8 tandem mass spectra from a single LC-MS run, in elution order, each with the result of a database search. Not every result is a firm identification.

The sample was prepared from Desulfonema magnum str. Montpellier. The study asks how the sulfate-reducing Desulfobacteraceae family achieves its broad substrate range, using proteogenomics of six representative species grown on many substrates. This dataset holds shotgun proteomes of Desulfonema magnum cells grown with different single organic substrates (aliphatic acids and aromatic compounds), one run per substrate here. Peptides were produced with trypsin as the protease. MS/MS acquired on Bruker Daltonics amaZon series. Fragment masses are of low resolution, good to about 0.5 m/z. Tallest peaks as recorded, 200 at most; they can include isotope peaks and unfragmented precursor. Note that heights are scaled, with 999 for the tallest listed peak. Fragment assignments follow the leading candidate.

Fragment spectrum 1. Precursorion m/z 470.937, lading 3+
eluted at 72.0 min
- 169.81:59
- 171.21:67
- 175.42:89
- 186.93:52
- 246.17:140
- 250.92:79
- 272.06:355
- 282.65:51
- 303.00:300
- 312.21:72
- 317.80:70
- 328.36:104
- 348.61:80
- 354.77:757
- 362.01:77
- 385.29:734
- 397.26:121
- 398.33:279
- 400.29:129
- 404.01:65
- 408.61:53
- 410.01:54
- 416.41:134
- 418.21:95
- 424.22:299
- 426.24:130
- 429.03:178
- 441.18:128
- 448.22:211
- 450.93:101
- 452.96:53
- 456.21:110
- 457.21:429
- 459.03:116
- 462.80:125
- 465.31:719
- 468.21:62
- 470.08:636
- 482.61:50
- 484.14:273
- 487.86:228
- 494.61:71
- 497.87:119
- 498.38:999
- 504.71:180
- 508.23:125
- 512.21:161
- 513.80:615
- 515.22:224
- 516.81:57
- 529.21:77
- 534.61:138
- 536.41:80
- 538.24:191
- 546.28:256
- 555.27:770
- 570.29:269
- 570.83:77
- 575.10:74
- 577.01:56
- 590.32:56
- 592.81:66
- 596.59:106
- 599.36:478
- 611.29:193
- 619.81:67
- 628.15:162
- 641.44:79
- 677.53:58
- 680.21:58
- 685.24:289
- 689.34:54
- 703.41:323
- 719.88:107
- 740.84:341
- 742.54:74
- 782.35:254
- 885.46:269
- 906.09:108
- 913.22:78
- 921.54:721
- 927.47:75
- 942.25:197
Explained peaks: y2 +PR at 272.06, y3 +I at 385.29, y4 +L at 498.38, y6++ +PL at 354.77, y7++ +S at 398.33, b5 at 515.22, b7 +TS at 703.41, b9++ +PL at 457.21, b11++ +LI at 570.29, b8-H2O at 782.35, b10++ or y9++ at 513.80, precursor-H2O+++ at 465.31
Match: KAGEETSPLLIPR (confidence 99%)
Elemental formula: C62H107N17O20 | Explained intensity: 36% | Species: Desulfonema magnum | Measured neutral mass: 1409.789 Da | Cleavage: one end was not made by the enzyme

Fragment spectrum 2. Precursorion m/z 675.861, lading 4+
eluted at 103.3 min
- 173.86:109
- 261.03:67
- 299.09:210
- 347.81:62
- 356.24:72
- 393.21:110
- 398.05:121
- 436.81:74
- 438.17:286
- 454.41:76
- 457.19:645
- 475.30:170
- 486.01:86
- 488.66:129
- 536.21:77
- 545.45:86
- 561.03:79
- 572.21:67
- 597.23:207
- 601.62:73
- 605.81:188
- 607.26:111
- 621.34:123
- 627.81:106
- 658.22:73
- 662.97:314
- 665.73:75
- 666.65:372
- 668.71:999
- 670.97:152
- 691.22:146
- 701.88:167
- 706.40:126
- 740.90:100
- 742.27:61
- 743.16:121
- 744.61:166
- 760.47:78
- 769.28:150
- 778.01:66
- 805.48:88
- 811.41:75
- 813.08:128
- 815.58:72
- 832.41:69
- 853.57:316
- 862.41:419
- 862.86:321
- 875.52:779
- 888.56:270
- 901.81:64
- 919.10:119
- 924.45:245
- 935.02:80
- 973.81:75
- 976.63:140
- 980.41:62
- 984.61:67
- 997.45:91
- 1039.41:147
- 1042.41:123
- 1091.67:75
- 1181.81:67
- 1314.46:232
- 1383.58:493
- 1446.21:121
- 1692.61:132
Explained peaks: none
Match: unassigned
Measured neutral mass: 2699.415 Da

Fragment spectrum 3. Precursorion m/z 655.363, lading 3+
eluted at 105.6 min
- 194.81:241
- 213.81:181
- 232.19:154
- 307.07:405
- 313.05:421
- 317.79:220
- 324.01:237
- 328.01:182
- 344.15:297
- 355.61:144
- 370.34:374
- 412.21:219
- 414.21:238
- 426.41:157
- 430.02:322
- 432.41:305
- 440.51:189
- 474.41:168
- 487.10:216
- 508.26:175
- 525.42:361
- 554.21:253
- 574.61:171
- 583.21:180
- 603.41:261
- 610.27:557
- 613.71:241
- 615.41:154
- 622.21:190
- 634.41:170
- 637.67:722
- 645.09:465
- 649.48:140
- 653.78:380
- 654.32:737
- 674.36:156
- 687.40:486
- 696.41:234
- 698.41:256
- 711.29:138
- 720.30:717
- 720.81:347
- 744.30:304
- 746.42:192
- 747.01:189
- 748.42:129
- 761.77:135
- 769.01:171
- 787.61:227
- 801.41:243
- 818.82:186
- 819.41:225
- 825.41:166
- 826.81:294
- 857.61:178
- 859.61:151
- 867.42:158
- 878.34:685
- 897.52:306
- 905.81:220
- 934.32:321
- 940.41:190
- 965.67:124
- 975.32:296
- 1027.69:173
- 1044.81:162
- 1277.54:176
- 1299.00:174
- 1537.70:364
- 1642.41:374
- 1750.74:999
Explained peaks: y6++ at 344.15, y7 +G at 744.30, y8 +L at 857.61, y12++ at 613.71, y15 +VGR at 1537.70, y16++ +V at 819.41, y17 +N at 1750.74, y18+++ +L at 622.21, b9 at 934.32, b12++ +DGL at 610.27, b16++ at 787.61, b5-NH3 at 508.26, b10++ or b5 at 525.42, b11++ or a6 at 554.21, y6 or b14++ at 687.40, y14++ or b7-H2O at 720.30
Match: VLNVVGRPVDGLGPISQDK with an M+1 precursor (confidence 45%) / VLN[Deamidated]VVGRPVDGLGPISQDK (confidence 30%)
Measured neutral mass: 1963.067 Da (M+1 peak)

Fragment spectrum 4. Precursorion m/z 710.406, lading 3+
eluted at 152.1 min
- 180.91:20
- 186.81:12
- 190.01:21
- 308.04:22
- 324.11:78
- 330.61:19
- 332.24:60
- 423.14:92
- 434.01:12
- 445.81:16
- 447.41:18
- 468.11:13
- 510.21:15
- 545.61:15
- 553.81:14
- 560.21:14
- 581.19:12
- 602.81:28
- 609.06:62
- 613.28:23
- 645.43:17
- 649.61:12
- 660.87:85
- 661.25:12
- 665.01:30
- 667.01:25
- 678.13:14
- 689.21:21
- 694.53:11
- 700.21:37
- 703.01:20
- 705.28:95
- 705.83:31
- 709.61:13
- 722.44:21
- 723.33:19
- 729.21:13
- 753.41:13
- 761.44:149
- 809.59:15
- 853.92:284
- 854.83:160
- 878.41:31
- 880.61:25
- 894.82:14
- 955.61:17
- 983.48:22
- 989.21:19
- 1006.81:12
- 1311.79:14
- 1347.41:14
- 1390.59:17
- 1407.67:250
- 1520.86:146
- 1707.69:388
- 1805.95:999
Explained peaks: y13 at 1407.67, y16 +ELR at 1805.95, y16+++ at 602.81, b3 +VSH at 324.11, b6 +ELR at 722.44, b6-NH3 at 705.28, a8 at 878.41, y12++ or b12++ at 660.87
Match: VSHELRSPLSTIHEQLALV (confidence 99%)
Elemental formula: C94H157N27O29 | Explained intensity: 44% | Species: Desulfonema magnum | Measured neutral mass: 2128.196 Da | Cleavage: one end was not made by the enzyme

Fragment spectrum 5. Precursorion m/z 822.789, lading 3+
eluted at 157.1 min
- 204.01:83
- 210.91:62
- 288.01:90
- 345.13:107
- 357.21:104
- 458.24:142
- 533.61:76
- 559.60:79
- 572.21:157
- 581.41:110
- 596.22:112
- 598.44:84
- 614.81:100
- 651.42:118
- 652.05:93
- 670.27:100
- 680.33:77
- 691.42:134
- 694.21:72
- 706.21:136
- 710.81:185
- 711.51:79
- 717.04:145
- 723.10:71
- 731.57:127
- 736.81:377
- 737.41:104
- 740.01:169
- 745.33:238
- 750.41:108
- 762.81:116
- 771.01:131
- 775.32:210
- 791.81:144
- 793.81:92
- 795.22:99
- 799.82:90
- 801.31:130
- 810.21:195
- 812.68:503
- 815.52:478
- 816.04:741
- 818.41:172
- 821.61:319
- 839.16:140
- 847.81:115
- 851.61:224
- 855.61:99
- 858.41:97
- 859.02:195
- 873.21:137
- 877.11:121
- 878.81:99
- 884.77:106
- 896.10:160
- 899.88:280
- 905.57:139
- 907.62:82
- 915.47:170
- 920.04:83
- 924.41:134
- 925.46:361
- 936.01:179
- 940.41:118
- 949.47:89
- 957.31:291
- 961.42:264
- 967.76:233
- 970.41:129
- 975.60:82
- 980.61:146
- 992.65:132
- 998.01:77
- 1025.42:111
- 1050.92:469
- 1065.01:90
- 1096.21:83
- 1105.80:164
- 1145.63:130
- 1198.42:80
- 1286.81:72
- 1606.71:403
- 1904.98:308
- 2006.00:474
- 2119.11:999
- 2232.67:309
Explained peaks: y3 +LGR at 345.13, y4 +I at 458.24, y5 +T at 559.60, y9 at 992.65, y10 +L at 1105.80, y18++ at 920.04, b15++ at 736.81, b16++ +Y at 818.41, b19 +GNV at 1904.98, b20 +T at 2006.00, b21 +I at 2119.11, y19-H2O++ at 967.76, b21-H2O++ at 1050.92, y15++ or y22-H2O+++ at 745.33, b9 or y9-NH3 at 975.60, precursor-H2O+++ at 816.04
Match: DPEIGLVHNIGGVGLYGNVTILGR with an M+3 precursor (confidence 25%)
Measured neutral mass: 2465.345 Da (M+3 peak)

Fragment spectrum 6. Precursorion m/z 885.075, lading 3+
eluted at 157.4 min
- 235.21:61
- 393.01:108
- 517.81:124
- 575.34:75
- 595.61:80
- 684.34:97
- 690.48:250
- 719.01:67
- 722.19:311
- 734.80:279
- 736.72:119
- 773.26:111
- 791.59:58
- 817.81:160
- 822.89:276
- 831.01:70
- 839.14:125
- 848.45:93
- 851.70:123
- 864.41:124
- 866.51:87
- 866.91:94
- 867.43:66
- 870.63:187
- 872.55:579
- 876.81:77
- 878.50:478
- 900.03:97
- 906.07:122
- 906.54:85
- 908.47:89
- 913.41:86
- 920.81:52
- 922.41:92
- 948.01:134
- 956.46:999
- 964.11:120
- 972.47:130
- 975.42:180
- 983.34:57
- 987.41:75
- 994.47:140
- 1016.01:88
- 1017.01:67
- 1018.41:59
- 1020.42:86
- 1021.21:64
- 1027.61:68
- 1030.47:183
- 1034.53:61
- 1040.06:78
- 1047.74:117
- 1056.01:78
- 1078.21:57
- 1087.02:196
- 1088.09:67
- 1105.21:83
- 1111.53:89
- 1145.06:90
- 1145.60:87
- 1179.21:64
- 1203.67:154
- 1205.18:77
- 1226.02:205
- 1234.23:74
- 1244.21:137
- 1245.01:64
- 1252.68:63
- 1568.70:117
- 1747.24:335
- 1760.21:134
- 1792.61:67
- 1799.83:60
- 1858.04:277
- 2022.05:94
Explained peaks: y6 at 690.48, y7 +T at 791.59, y8 +D at 906.54, y9 +K at 1034.53, y11 +AF at 1252.68, y12++ +D at 684.34, y13++ +T at 734.80, y15++ +QV at 848.45, y16++ +D at 906.07, y19++ +NFT at 1087.02, y21++ +YD at 1226.02, y21+++ at 817.81, y19-H2O++ at 1078.21, b6-H2O at 722.19, b15-H2O++ at 864.41, b17-H2O++ at 972.47, b22-H2O++ at 1244.21, b8 or y17++ at 956.46, precursor-H2O+++ at 878.50
Match: EAYDNFTDQVTDAFKDTPFEGIK with an M+2 precursor (confidence 50%) / EAYDN[Deamidated]FTDQVTDAFKDTPFEGIK with an M+1 precursor (confidence 45%)
Species: Desulfonema magnum | Measured neutral mass: 2652.203 Da (M+2 peak)

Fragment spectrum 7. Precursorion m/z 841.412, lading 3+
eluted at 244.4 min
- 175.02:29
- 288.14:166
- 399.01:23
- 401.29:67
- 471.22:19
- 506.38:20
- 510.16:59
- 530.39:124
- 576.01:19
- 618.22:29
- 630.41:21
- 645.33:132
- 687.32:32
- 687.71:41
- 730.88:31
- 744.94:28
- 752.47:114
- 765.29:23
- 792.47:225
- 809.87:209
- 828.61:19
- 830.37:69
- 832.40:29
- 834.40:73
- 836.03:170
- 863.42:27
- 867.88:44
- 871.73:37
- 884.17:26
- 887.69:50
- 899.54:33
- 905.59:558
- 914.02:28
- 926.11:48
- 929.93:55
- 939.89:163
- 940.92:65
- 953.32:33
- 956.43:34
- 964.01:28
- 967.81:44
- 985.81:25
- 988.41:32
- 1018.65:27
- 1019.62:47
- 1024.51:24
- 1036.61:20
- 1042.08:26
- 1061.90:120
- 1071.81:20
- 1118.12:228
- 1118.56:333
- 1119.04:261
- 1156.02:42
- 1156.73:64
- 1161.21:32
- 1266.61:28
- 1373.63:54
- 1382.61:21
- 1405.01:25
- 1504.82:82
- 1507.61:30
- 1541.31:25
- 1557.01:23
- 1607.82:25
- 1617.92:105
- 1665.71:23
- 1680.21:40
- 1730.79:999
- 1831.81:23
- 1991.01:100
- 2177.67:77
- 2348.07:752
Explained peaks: y1 +R at 175.02, y2 +L at 288.14, y3 +L at 401.29, y4 +E at 530.39, y5 +D at 645.33, y6 +F at 792.47, y7 +I at 905.59, y8 +I at 1018.65, b12 at 1373.63, b12++ at 687.32, b13 +M at 1504.82, b14 +I at 1617.92, b15 +I at 1730.79, b16++ +F at 939.89, b18++ +DE at 1061.90, b19++ +L at 1118.12, b20 +L at 2348.07
Match: IVLN[Deamidated]GGDYDYDFMIIFDELLR (confidence 40%)
Measured neutral mass: 2521.214 Da

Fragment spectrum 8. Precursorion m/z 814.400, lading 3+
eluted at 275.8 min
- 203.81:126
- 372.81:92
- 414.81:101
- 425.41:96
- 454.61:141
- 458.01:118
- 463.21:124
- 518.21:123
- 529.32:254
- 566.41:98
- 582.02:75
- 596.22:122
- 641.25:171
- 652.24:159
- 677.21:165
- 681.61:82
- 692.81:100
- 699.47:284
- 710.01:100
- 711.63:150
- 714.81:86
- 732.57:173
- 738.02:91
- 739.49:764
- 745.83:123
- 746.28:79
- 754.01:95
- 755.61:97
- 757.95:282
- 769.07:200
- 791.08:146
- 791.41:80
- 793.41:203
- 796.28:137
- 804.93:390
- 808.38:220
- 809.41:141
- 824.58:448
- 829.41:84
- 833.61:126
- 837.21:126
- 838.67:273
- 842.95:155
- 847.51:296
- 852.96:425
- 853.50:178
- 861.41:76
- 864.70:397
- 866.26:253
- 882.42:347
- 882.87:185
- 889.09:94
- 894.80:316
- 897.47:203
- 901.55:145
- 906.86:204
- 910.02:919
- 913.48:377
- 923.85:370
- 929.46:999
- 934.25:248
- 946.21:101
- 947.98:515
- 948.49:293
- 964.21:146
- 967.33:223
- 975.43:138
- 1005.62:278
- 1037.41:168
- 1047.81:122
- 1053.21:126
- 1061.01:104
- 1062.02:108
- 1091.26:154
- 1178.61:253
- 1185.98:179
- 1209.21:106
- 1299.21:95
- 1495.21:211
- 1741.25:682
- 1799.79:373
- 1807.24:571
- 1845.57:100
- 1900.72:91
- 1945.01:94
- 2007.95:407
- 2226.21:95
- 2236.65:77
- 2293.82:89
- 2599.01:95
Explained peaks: y5 at 652.24, y12++ at 711.63, y13++ +G at 739.49, y14++ +I at 796.28, y15++ +G at 824.58, y16++ +D at 882.42, y17++ +M at 947.98, y18 +I at 2007.95, y19++ +D at 1062.02, y20+++ +L at 746.28, b6 at 677.21, b8++ +DG at 425.41, b16++ at 838.67, b17++ +I at 894.80, y19-H2O++ at 1053.21, b16-H2O++ at 829.41, a5 at 518.21, precursor-H2O+++ at 808.38
Match: FGLDIMDGIGSTEMAHIYISNR with an M+1 precursor (confidence 90%)
Elemental formula: C106H166N28O34S2 | Explained intensity: 23% | Species: Desulfonema magnum | Measured neutral mass: 2440.178 Da (M+1 peak)